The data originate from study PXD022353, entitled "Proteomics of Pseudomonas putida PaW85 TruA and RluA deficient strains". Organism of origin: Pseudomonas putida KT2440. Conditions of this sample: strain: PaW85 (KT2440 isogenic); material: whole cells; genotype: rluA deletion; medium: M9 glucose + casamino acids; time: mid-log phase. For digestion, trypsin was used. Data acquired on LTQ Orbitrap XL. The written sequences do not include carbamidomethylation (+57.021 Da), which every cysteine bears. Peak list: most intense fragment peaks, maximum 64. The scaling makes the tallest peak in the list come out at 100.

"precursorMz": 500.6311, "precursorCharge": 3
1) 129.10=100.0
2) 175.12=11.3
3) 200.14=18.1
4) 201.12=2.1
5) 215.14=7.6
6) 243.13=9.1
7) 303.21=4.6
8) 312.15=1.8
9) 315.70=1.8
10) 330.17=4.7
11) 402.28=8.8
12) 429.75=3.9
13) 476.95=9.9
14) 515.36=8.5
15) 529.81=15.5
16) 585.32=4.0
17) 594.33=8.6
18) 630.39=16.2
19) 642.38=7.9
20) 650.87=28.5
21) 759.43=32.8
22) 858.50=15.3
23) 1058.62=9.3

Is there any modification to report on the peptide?
None.

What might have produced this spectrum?
  AKLESLVEDLVKR - very high

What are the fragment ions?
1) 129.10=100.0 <?>
2) 175.12=11.3 <y(1)>
3) 200.14=18.1 <b(2)>
4) 201.12=2.1 <internal-SL>
5) 215.14=7.6 <internal-LE-CO>
6) 243.13=9.1 <internal-LE>
7) 303.21=4.6 <y(2)>
8) 312.15=1.8 <internal-LES-H2O>
9) 315.70=1.8 <y(5)²⁺>
10) 330.17=4.7 <internal-LES>
11) 402.28=8.8 <y(3)>
12) 429.75=3.9 <y(7)²⁺>
13) 476.95=9.9 <y(12)³⁺>
14) 515.36=8.5 <y(4)>
15) 529.81=15.5 <y(9)²⁺>
16) 585.32=4.0 <y(10)-H2O²⁺>
17) 594.33=8.6 <y(10)²⁺>
18) 630.39=16.2 <y(5)>
19) 642.38=7.9 <b(6)>
20) 650.87=28.5 <y(11)²⁺>
21) 759.43=32.8 <y(6)>
22) 858.50=15.3 <y(7)>
23) 1058.62=9.3 <y(9)>